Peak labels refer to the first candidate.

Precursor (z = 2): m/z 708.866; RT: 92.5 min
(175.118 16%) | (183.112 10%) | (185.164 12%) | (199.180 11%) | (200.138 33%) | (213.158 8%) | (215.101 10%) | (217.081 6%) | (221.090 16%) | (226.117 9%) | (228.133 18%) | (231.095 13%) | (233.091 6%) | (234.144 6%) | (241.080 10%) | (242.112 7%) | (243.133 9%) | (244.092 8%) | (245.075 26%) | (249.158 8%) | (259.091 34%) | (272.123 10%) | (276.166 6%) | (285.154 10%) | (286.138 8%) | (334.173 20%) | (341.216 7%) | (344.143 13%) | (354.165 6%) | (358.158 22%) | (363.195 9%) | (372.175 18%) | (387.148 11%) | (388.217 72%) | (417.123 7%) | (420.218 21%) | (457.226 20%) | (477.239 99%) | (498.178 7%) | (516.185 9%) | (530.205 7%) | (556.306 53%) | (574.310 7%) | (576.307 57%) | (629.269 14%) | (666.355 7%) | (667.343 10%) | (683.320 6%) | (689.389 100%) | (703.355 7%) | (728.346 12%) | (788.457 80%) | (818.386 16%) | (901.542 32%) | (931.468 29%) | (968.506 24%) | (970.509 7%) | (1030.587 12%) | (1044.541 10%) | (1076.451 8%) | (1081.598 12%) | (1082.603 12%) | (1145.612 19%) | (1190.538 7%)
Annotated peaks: 175.118 = y1, 272.123 = b3, 276.166 = y2, 344.143 = int VDE, 363.195 = y3, 387.148 = b4, 420.218 = y4, 457.226 = int DEVI, 477.239 = y5, 498.178 = b5-18, 516.185 = b5, 576.307 = y6, 689.389 = y7, 728.346 = b7, 901.542 = y9, 1030.587 = y10, 1145.612 = y11
Proposed sequence: GDVDEVILVGGSTR (0.60); GDVDEIVLVGGSTR (0.30)
Measured neutral mass: 1415.717 Da

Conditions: Proteins were digested with trypsin. Instrument: Q Exactive.